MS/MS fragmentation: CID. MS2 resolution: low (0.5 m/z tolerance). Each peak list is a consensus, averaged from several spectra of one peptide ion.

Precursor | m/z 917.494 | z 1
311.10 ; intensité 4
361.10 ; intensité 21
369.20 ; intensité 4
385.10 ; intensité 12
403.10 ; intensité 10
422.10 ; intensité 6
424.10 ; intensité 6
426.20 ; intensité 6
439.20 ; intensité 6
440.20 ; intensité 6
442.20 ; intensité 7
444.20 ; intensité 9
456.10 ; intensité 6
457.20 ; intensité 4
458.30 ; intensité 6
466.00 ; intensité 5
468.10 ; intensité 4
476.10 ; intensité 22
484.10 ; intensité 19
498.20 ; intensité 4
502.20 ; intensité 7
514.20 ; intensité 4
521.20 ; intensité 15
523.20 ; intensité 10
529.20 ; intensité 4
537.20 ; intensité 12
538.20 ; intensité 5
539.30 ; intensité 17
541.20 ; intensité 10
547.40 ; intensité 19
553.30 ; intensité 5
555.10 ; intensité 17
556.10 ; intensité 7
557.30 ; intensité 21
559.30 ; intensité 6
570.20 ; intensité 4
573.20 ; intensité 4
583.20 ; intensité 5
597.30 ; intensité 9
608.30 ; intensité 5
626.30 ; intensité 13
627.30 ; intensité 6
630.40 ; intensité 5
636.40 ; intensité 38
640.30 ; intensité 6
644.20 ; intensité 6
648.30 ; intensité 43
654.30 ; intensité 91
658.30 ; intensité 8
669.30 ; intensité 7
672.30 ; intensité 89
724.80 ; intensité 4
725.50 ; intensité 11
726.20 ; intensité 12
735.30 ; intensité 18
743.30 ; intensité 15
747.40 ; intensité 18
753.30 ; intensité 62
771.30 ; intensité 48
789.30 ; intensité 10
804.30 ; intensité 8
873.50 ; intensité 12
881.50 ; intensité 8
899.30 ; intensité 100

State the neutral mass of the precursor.
From (m/z − 1.00728) × 1 we get 916.487 Da.

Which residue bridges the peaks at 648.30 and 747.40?
It works out to 99.10, which fits valine (V) (residue mass 99.07).

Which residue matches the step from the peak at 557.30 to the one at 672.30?
The gap equals 115.00 and corresponds to aspartate (D), which has a residue mass of 115.03.

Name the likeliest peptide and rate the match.
- LGVTADDVK | 99%

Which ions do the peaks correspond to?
[(361.10, "y3 +DVK"), (476.10, "y4 +D"), (547.40, "y5 +A"), (648.30, "y6 +T"), (747.40, "y7 +V"), (557.30, "b6"), (672.30, "b7 +D"), (771.30, "b8 +V"), (539.30, "b6-H2O"), (654.30, "b7-H2O"), (753.30, "b8-H2O"), (743.30, "a8"), (899.30, "prec-H2O")]

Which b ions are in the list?
b6, b7 and b8.

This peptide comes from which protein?
Malate dehydrogenase, cytoplasmic (Mdh1, O88989), residues 171 to 179.

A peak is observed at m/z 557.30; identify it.
The m/z 557.30 peak is b6, meaning the first 6 residues (LGVTAD), charge 1+.